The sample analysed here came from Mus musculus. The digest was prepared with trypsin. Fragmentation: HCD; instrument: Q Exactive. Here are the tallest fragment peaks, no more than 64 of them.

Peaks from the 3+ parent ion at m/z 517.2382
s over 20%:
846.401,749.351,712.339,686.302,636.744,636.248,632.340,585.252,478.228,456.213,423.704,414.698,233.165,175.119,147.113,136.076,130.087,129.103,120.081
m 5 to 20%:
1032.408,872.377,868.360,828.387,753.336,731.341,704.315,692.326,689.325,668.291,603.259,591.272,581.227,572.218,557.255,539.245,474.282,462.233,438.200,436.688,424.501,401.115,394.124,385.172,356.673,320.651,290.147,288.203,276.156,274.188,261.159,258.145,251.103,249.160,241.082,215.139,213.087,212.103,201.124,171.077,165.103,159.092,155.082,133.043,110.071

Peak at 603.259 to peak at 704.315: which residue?
The distance between the peaks is 101.056, which fits the residue mass of threonine (T), 101.048.

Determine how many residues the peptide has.
13 residues.

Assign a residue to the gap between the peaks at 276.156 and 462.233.
The gap amounts to 186.077; the matching residue is tryptophan (W) at residue mass 186.079.

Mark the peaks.
y(1) +K (147.113) | y(2) +E (276.156) | y(3) +W (462.233) | y(4) +E (591.272) | y(5) +T (692.326) | y(6) +G (749.351) | y(7) +P (846.401) | y(7) 2+ (423.704) | b(5) (603.259) | b(6) +T (704.315) | y(1)-H2O (129.103) | y(1)-NH3 (130.087) | y(2)-H2O (258.145) | y(6)-H2O (731.341) | y(7)-H2O (828.387) | y(7)-H2O 2+ (414.698) | b(4)-H2O (456.213) | b(5)-H2O (585.252) | b(6)-H2O (686.302) | ETPG internal (385.172) | immonium W (159.092)

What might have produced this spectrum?
1. ESKEETPGTEWEK - 99%